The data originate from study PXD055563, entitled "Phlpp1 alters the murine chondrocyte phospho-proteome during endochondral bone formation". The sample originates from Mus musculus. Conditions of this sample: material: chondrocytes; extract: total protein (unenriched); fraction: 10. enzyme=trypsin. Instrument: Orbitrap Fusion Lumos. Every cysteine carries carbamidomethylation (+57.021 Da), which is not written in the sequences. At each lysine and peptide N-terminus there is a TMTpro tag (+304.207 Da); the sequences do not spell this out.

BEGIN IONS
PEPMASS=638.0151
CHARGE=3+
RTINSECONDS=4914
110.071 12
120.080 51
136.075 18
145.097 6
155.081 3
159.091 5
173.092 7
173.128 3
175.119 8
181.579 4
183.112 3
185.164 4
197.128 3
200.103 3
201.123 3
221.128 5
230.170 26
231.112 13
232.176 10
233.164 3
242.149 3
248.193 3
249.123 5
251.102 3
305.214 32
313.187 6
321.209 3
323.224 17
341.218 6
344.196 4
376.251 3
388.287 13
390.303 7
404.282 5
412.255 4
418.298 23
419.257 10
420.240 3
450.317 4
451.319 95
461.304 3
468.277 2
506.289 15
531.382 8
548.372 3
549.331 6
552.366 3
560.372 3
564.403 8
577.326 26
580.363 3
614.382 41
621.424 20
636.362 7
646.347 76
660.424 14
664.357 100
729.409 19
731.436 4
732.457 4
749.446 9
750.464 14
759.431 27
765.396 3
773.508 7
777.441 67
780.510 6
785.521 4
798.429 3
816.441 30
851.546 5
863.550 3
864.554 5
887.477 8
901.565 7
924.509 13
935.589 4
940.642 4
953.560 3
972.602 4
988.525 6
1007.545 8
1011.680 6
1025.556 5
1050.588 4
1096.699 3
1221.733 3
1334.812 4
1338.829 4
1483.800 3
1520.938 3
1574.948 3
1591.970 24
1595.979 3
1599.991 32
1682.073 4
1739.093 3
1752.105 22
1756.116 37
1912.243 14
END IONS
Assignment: NSASLFTASDYK
Match probability: 0.99
Modified residues: only the fixed ones | Molecular formula: C73[13C]14H136N16[15N]4O27 | Precursor mass error: -0.0 ppm | Bonds covered: 11 of 11 | Protein match: Mortality factor 4-like protein 2 (Morf4l2, Q9R0Q4) | Protein positions: 266-277 | Neutral mass: 1911.023 Da | Residues the ladder does not order: none
Annotation: b4 664.357, y1 451.319, b4-H2O 646.347, b5 777.441, F immonium 120.080, y2 614.382, intact tag 305.214, y4 816.441, b5-H2O 759.431, b3 577.326, y3 729.409, Y immonium 136.075, b2 506.289, internal FT-H2O 231.112, b6 924.509, b1 419.257, a5 749.446, y5 887.477, b7-H2O 1007.545, a4 636.362, internal TA 173.092, internal TA-CO 145.097, y6 988.525, a3 549.331, internal FT 249.123, b7 1025.556, internal FT-CO 221.128, internal SL-CO 173.128, y4-H2O 798.429, internal SL 201.123, internal TA-H2O 155.081, internal SL-H2O 183.112